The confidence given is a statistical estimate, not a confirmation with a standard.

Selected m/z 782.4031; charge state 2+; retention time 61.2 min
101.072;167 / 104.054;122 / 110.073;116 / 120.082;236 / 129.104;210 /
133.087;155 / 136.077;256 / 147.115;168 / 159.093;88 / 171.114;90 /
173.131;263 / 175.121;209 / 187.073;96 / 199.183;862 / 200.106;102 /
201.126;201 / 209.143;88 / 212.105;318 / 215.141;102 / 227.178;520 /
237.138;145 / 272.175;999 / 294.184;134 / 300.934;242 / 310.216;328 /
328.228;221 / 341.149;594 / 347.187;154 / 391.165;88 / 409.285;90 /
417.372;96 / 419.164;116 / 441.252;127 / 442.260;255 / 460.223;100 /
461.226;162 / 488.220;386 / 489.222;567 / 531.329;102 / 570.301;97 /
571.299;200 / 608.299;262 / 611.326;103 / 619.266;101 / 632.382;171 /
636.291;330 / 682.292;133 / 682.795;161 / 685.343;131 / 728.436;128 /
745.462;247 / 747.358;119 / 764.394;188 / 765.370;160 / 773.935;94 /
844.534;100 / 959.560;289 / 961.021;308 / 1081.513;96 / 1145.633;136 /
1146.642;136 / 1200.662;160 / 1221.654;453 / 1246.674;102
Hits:
- GEMTWDVLTTIAAR (probable, 90%)
Modifications: none
Molecular formula: C68H110N18O22S
Calculated monoisotopic mass: 1562.7763 Da
Precursor error: +9.8 ppm
Matched intensity: 15%
Neutral mass: 1562.792 Da
Ions assigned: 104.054: immonium M, 159.093: immonium W, 175.121: y1, 187.073: b2, 391.165: a4, 419.164: b4, 531.329: y5, 632.382: y6, 728.436: y7-NH3, 745.462: y7, 844.534: y8, 959.560: y9, 1145.633: y10, 1146.642: y10+i

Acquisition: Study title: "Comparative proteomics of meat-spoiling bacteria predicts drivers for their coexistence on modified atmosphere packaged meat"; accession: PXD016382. The sample: material: bacterial cells; medium: meat simulation medium; time: exponential growth phase. Digestion: trypsin. The spectra come from Q Exactive HF-X, and fragmentation was by HCD.